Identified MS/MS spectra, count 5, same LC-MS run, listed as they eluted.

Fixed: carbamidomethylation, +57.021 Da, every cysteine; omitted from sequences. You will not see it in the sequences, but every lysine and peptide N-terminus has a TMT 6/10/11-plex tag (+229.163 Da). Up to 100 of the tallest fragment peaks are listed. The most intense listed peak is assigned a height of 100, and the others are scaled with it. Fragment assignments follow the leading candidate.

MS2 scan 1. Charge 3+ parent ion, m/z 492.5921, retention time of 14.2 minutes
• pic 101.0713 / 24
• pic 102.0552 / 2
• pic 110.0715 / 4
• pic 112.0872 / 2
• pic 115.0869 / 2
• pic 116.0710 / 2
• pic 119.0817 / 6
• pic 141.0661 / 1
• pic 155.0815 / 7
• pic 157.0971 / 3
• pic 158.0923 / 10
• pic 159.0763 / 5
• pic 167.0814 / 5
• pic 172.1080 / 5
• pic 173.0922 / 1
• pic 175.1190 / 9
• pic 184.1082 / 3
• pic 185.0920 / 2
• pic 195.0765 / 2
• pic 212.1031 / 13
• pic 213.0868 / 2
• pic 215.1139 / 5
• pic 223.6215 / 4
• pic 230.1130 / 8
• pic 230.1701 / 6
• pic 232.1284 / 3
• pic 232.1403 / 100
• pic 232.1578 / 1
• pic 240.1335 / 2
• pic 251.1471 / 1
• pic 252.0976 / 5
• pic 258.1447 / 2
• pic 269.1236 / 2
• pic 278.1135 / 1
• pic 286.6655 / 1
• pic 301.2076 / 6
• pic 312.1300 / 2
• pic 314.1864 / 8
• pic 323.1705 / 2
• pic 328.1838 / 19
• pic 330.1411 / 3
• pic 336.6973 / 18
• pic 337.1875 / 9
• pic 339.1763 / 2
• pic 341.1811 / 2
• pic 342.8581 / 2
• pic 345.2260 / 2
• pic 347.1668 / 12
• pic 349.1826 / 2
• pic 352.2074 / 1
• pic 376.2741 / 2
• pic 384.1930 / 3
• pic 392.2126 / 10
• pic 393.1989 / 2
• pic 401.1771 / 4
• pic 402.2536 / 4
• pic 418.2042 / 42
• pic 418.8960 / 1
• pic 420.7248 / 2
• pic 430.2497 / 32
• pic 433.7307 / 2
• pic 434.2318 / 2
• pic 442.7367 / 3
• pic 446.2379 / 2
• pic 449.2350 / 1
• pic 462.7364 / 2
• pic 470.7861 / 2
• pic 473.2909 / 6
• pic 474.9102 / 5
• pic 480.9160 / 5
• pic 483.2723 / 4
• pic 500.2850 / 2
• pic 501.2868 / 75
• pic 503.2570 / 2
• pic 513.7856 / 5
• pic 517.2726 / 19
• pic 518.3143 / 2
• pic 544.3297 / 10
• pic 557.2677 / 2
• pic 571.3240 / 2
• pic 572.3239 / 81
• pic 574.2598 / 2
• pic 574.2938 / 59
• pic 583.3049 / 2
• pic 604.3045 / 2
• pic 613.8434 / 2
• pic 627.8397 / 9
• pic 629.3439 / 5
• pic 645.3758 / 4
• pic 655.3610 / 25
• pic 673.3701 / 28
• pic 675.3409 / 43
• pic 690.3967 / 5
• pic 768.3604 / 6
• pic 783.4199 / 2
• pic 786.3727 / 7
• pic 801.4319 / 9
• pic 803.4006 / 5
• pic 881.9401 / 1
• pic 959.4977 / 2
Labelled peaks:
  175.1190 y1
  232.1403 y2
  347.1668 y3
  418.2042 y4
  517.2726 y5
  574.2938 y6
  675.3409 y7
  803.4006 y8
  301.2076 b1
  430.2497 b2
  501.2868 b3
  572.3239 b4
  673.3701 b5
  801.4319 b6
  959.4977 b8
  158.0923 y1-NH3
  215.1139 y2-NH3
  330.1411 y3-NH3
  401.1771 y4-NH3
  557.2677 y6-NH3
  786.3727 y8-NH3
  393.1989 y8-H2O²⁺
  483.2723 b3-H2O
  655.3610 b5-H2O
  783.4199 b6-H2O
  402.2536 a2
  473.2909 a3
  544.3297 a4
  645.3758 a5
  141.0661 internal TG-H2O
  155.0815 internal AT-H2O
  157.0971 internal GV
  159.0763 internal TG
  173.0922 internal AT
  212.1031 internal TQ-H2O
  230.1130 internal TQ
  240.1335 internal TGV-H2O
  258.1447 internal TGV
  101.0713 immonium Q
  102.0552 immonium E
  112.0872 immonium R-NH3
  230.1701 tag ion
Suggested sequence: AEAATQTGVAN[Deamidated]GR
ID confidence: confident
Other contenders: nothing close
Theoretical neutral mass: 1474.7579 Da; Protein: ATP synthase subunit beta (ATPase, A0AAF0Z413); Residues: 47-59

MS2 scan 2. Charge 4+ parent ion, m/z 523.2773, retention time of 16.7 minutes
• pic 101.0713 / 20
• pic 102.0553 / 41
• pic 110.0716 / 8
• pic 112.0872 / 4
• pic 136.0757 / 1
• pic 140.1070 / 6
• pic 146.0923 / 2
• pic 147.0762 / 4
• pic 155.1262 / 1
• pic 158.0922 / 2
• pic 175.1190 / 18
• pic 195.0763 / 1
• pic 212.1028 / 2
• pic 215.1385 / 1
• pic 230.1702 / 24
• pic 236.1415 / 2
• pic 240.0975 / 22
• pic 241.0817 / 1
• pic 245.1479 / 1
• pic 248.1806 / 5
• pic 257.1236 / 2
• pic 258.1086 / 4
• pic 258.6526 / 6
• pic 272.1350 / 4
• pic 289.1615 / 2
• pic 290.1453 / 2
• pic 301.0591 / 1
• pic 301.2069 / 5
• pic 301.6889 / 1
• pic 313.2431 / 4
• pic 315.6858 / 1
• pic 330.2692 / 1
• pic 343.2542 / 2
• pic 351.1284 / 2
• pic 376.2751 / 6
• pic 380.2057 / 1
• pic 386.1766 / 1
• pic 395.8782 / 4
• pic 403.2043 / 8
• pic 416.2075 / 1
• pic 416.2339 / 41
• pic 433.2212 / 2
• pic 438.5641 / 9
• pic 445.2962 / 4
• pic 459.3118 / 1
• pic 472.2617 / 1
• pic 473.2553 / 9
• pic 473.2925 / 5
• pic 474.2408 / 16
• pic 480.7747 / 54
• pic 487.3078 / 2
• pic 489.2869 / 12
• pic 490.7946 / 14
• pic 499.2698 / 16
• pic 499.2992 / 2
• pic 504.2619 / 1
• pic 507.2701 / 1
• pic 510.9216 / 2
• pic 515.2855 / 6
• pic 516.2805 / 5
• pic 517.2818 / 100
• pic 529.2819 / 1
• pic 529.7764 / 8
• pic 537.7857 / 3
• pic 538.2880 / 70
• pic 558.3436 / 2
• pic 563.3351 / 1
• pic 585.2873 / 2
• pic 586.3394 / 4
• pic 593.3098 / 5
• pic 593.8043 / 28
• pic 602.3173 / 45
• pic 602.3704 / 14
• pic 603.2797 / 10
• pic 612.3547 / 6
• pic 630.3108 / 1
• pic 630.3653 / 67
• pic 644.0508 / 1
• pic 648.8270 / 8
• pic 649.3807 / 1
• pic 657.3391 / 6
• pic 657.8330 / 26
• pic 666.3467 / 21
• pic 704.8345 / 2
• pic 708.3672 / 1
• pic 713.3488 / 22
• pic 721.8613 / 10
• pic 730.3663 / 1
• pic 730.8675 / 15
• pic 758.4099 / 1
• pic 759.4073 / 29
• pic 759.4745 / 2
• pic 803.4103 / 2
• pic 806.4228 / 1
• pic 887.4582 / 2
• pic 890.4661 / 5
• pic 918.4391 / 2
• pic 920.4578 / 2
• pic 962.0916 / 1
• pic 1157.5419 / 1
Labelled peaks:
  175.1190 y1
  289.1615 y2
  403.2043 y3
  474.2408 y4
  603.2797 y5
  480.7747 y6²⁺
  538.2880 y7²⁺
  602.3173 y8²⁺
  666.3467 y9²⁺
  730.8675 y10²⁺
  301.2069 b1
  416.2339 b2
  517.2818 b3
  630.3653 b4
  759.4073 b5
  887.4582 b6
  158.0922 y1-NH3
  272.1350 y2-NH3
  386.1766 y3-NH3
  472.2617 y6-NH3²⁺
  529.2819 y7-H2O²⁺
  529.7764 y7-NH3²⁺
  593.3098 y8-H2O²⁺
  593.8043 y8-NH3²⁺
  657.3391 y9-H2O²⁺
  657.8330 y9-NH3²⁺
  721.8613 y10-H2O²⁺
  499.2698 b3-H2O
  612.3547 b4-H2O
  489.2869 a3
  602.3704 a4
  215.1385 internal TL
  240.0975 internal EQ-H2O
  257.1236 internal QQ
  258.1086 internal EQ
  445.2962 internal N[Deamidated]K-CO
  459.3118 internal KE-CO
  473.2925 internal N[Deamidated]K
  487.3078 internal KE
  558.3436 internal KEA
  101.0713 immonium Q
  102.0553 immonium E
  112.0872 immonium R-NH3
  230.1702 tag ion
Suggested sequence: ADTLEQQN[Deamidated]KEANNR
ID confidence: confident
Other contenders: nothing close
Theoretical neutral mass: 2089.0806 Da; Protein: Tropomyosin (A4URH3); Residues: 22-35

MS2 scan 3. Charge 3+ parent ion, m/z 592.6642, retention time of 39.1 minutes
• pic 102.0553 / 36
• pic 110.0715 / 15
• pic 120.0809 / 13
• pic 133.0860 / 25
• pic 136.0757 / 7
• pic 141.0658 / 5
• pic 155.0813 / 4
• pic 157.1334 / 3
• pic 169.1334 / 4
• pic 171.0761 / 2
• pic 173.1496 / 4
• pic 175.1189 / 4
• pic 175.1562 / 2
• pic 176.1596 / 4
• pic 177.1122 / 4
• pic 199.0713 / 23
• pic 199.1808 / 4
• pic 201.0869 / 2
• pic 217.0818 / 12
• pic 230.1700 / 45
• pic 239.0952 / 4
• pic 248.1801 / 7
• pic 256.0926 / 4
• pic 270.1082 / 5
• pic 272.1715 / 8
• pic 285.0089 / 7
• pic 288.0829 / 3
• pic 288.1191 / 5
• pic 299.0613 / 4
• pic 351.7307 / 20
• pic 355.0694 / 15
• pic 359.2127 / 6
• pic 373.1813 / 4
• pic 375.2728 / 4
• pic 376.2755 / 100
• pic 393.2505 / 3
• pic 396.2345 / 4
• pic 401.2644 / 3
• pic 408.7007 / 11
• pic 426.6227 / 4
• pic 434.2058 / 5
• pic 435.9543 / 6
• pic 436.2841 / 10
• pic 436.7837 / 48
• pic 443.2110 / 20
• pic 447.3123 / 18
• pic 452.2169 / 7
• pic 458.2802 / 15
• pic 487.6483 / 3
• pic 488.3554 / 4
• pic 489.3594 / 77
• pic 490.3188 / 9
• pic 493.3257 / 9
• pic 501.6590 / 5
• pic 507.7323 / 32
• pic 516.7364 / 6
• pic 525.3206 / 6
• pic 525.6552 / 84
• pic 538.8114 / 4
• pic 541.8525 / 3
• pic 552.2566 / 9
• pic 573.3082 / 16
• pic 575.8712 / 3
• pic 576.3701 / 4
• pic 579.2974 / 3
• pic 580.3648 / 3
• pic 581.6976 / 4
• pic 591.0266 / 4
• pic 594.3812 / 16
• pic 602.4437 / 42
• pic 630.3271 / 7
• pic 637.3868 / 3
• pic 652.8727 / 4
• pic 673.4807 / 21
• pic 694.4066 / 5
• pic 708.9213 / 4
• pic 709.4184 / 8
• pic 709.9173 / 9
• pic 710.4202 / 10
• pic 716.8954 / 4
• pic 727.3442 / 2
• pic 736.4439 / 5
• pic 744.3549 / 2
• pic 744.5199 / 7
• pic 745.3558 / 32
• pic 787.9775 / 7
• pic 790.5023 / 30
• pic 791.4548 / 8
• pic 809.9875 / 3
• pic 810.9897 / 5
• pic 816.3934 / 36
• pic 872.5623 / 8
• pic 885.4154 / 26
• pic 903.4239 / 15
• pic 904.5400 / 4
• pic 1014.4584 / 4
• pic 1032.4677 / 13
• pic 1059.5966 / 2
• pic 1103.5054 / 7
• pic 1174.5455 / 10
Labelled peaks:
  376.2755 y1
  489.3594 y2
  602.4437 y3
  673.4807 y4
  744.5199 y5
  359.2127 b1
  458.2802 b2
  573.3082 b3
  630.3271 b4
  745.3558 b5
  816.3934 b6
  903.4239 b7
  1032.4677 b8
  1103.5054 b9
  1174.5455 b10
  727.3442 b5-H2O
  885.4154 b7-H2O
  1014.4584 b8-H2O
  270.1082 internal ASE-H2O
  288.0829 internal N[Deamidated]GD
  288.1191 internal ASE
  102.0553 immonium E
  230.1700 tag ion
Suggested sequence: EVN[Deamidated]GDASEAALLK
ID confidence: confident
Other contenders: nothing close
Theoretical neutral mass: 1774.9718 Da

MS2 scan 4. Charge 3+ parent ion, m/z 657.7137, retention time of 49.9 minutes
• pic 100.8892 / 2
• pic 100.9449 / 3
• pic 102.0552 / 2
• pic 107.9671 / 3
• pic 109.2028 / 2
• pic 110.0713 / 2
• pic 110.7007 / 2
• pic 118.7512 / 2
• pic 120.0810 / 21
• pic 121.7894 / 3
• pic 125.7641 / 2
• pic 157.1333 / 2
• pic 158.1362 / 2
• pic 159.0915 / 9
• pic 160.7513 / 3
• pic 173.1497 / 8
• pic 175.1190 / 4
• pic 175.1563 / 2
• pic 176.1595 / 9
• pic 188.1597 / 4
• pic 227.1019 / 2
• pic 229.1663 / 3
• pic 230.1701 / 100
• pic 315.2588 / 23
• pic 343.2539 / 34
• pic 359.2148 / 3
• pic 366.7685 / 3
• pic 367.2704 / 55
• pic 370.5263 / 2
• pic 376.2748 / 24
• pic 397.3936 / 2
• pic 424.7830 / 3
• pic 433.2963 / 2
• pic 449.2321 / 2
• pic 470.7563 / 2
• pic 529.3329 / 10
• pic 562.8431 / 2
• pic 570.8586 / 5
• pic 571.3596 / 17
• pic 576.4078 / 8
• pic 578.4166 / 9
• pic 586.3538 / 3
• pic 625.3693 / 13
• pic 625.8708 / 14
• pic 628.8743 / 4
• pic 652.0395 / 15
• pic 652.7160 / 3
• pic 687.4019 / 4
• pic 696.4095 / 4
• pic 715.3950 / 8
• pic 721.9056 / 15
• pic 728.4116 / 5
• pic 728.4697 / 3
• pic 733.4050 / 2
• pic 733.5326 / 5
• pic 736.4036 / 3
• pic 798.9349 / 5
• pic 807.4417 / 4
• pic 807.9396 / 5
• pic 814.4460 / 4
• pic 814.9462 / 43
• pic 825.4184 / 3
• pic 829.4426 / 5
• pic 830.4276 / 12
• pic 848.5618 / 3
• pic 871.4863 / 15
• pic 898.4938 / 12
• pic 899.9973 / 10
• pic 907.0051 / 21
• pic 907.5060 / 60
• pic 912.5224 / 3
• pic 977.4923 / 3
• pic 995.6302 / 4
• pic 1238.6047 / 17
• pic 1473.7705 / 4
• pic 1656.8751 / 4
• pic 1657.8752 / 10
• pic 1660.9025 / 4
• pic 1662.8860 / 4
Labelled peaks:
  376.2748 y1
  733.5326 y2
  367.2704 y2²⁺
  848.5618 y3
  424.7830 y3²⁺
  995.6302 y4
  628.8743 y6²⁺
  721.9056 y8²⁺
  814.9462 y9²⁺
  343.2539 b1
  529.3329 b2
  586.3538 b3
  715.3950 b4
  829.4426 b5
  1238.6047 b8
  315.2588 a1
  687.4019 a4
  652.0395 p-NH3³⁺
  102.0552 immonium E
  120.0810 immonium F
  159.0915 immonium W
  230.1701 tag ion
Suggested sequence: LWGENFFN[Deamidated]KK
ID confidence: confident
Other contenders: nothing close
Theoretical neutral mass: 1970.1234 Da; Protein: Elongation factor 2 (EF2, I0CF14); Residues: 250-259

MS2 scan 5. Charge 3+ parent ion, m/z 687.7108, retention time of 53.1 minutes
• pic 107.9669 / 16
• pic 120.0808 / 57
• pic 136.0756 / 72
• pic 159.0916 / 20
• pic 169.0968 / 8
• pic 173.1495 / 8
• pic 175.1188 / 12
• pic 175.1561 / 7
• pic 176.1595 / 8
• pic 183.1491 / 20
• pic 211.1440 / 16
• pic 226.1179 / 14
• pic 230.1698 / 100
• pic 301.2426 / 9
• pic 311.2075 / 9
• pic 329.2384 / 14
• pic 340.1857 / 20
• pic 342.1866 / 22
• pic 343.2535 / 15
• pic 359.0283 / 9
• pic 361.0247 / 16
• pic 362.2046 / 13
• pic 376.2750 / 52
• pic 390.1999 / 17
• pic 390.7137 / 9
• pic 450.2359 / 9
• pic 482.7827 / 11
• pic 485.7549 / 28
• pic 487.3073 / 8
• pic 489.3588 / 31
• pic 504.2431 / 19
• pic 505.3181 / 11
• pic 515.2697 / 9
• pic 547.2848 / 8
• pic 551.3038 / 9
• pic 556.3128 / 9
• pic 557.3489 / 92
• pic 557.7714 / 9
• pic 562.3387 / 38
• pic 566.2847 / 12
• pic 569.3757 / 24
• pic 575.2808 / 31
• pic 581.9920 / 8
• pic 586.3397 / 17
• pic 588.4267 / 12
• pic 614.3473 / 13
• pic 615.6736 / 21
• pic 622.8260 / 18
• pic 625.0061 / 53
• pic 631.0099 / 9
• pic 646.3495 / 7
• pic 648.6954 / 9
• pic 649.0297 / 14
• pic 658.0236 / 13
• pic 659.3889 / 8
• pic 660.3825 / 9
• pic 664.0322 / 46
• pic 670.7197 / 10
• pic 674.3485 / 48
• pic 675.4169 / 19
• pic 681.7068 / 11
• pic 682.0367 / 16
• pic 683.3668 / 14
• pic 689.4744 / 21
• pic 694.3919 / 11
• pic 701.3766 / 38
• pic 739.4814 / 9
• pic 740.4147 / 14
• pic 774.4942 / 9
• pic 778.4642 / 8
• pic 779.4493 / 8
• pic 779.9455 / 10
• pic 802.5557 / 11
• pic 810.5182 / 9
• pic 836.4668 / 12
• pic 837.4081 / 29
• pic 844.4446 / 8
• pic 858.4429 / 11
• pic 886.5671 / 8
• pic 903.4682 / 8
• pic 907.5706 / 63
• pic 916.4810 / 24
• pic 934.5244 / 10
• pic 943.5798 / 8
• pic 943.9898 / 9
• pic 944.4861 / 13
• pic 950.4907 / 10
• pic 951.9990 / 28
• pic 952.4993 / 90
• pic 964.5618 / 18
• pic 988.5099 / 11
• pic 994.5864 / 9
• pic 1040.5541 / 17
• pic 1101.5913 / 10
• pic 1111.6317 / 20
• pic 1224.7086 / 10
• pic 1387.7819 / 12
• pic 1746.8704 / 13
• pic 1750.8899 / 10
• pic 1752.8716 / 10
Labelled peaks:
  964.5618 y7
  482.7827 y7²⁺
  1111.6317 y8
  556.3128 y8²⁺
  1224.7086 y9
  1387.7819 y10
  694.3919 y10²⁺
  779.4493 y12²⁺
  836.4668 y13²⁺
  390.1999 b1
  504.2431 b2
  575.2808 b3
  674.3485 b4
  837.4081 b5
  950.4907 b6
  362.2046 a1
  547.2848 a3
  646.3495 a4
  681.7068 p-H2O³⁺
  682.0367 p-NH3³⁺
  120.0808 immonium F
  136.0756 immonium Y
  230.1698 tag ion
  779.9455 y12²⁺ M+1
Suggested sequence: CNAVYLFGPLKEVA plus a sodium ion in place of a proton (+21.982 Da), site not determined
ID confidence: probable
Other contenders: nothing close

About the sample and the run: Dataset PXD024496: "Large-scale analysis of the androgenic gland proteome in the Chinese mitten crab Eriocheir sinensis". Biological source: Eriocheir sinensis. Protein cleavage by trypsin. Instrument and fragmentation method: Q Exactive HF, HCD.